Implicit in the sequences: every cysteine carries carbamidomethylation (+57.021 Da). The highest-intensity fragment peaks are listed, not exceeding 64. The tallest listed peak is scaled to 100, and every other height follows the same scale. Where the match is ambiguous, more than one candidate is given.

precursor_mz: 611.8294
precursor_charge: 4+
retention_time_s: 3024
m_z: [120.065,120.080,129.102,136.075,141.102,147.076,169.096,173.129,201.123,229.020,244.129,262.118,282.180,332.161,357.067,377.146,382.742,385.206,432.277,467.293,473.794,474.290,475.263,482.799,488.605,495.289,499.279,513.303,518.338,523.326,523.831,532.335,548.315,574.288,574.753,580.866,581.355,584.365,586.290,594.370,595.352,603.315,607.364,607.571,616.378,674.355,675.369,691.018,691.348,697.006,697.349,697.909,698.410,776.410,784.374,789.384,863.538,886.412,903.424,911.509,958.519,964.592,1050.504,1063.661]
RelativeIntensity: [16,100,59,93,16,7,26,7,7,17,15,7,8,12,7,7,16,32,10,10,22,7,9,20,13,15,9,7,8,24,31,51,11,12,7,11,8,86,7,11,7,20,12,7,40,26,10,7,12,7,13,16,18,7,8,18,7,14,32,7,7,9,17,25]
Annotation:
m/z 120.065: y1
m/z 120.080: imm F
m/z 129.102: b2^2
m/z 136.075: imm Y
m/z 141.102: internal PA-28
m/z 169.096: internal PA
m/z 173.129: internal VT-28
m/z 201.123: internal VT
m/z 262.118: internal FN
m/z 332.161: internal PAY
m/z 377.146: internal FND
m/z 382.742: b7^2
m/z 432.277: b8^2
m/z 473.794: b9-18^2
m/z 474.290: b9-17^2
m/z 475.263: y4
m/z 482.799: b9^2
m/z 523.326: b10-18^2
m/z 532.335: b10^2
m/z 580.866: b11^2
m/z 586.290: y5-17
m/z 594.370: b5
m/z 603.315: y5
m/z 607.571: precursor-17^4
m/z 616.378: b12^2
m/z 674.355: y6
m/z 697.909: b13^2
m/z 698.410: b13^2+i
m/z 789.384: y7
m/z 863.538: b8
m/z 903.424: y8
m/z 964.592: b9
m/z 1050.504: y9
m/z 1063.661: b10
Ranked matches:
#1 KKVTHAVVTVPAYFNDAQRQAT (prob. 99%)
Modified residues: none; Chemical formula: C109H174N32O32; Backbone bonds with an ion: 15 of 21; Protein's organism: Homo sapiens; Neutral mass: 2443.288 Da

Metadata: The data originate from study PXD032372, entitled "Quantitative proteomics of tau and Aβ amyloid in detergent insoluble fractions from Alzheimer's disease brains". Sample: Homo sapiens. Proteins were subjected to digestion with Lys-N. Run on Orbitrap Eclipse, fragmented with HCD.